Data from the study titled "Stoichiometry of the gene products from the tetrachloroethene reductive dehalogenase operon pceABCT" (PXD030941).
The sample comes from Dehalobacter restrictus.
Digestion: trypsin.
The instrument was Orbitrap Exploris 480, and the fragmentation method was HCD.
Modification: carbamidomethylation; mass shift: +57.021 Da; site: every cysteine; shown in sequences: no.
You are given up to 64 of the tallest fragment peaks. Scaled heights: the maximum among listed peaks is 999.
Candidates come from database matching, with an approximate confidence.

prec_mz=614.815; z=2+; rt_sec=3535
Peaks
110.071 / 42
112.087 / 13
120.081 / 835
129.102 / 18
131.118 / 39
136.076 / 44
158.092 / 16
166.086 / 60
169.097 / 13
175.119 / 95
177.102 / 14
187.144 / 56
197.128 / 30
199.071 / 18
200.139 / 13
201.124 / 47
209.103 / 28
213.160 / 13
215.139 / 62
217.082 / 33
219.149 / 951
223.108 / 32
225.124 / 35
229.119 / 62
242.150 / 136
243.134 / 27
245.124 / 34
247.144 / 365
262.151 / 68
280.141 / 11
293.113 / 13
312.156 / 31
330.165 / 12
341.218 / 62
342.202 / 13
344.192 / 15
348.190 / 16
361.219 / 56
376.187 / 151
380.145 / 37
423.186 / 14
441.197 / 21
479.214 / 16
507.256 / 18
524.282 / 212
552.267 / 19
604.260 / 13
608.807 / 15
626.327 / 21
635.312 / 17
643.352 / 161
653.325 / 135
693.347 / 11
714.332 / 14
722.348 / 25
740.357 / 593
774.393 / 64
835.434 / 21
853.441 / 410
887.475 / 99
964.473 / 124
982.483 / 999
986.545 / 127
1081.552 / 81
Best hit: FVELSEYVSR - secure
Modified residues: none
Formula: C56H85N13O18
Monoisotopic mass: 1227.6136 Da
Share of listed intensity explained: 83%
Cleavages seen: 9 of 9
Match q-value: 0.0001
Measured neutral mass: 1227.615 Da
Order not fixed by the main ion series: none
Annotated peaks: {"imm R-NH3": 112.087, "imm F": 120.081, "imm Y": 136.076, "y1-NH3": 158.092, "y1": 175.119, "int SE-H2O": 199.071, "int LS": 201.124, "int EL-CO": 215.139, "int SE": 217.082, "a2": 219.149, "int EL-H2O": 225.124, "int VE": 229.119, "int EL": 243.134, "y2-NH3": 245.124, "b2": 247.144, "y2": 262.151, "int EY": 293.113, "int ELS-H2O": 312.156, "int ELS": 330.165, "int VEL": 342.202, "y3-NH3": 344.192, "a3": 348.190, "y3": 361.219, "b3": 376.187, "int SEY": 380.145, "int SEYV": 479.214, "y4-NH3": 507.256, "y4": 524.282, "y5-H2O": 635.312, "y5": 653.325, "y6-H2O": 722.348, "y6": 740.357, "y7-H2O": 835.434, "y7": 853.441, "y8-H2O": 964.473, "y8": 982.483, "y9": 1081.552}